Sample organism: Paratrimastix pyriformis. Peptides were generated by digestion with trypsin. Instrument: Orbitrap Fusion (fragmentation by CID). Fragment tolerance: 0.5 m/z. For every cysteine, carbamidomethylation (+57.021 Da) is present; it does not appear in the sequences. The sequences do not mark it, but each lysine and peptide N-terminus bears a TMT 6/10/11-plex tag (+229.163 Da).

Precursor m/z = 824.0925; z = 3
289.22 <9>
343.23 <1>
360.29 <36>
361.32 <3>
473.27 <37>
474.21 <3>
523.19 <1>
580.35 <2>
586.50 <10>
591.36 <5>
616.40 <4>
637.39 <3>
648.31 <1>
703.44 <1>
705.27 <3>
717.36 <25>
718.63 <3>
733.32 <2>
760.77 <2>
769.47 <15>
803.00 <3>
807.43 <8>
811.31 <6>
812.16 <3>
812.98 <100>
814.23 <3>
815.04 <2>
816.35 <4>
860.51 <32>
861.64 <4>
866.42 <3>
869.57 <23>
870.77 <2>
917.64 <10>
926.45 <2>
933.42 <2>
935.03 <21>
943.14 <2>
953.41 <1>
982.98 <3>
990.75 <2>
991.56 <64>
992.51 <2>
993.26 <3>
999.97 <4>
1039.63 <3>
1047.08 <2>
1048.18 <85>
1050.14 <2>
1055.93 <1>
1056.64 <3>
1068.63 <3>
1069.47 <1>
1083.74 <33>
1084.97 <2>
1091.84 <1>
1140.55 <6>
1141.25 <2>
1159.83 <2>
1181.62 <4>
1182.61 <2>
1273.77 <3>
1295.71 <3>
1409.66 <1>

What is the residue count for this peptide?
19 amino acid residues.

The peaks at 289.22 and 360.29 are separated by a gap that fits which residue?
Taking the difference yields 71.07, in agreement with alanine (A), residue mass 71.04.

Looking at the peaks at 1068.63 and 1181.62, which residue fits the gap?
The spacing of 112.99 matches leucine or isoleucine (L/I), whose residue mass is 113.08.

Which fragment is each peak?
y2 +NR (289.22); y3 +A (360.29); y4 +I (473.27); y5 +I (586.50); y6 +M(ox) (733.32); y14++ (803.00); b3 +CIL (616.40); b4 +S (703.44); b5 +Y (866.42); b7 +SD (1068.63); b8 +L (1181.62); b9 +N (1295.71); b11++ +NQ (769.47); b13++ +TV (869.57); b14++ +M(ox) (943.14); b13-H2O++ (860.51); b16-H2O++ (1047.08); y3 isotope (361.32); y4 isotope (474.21); b7 isotope (1069.47); b8 isotope (1182.61)

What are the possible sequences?
CILSYSDLNNQTVM(ox)IIANR (99%)

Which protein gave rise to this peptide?
Cobalamin synthesis protein P47K (PAPYR_6463, A0ABQ8UME8), residues 641 to 659.

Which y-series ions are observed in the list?
y2, y3, y4, y5, y6 and y14.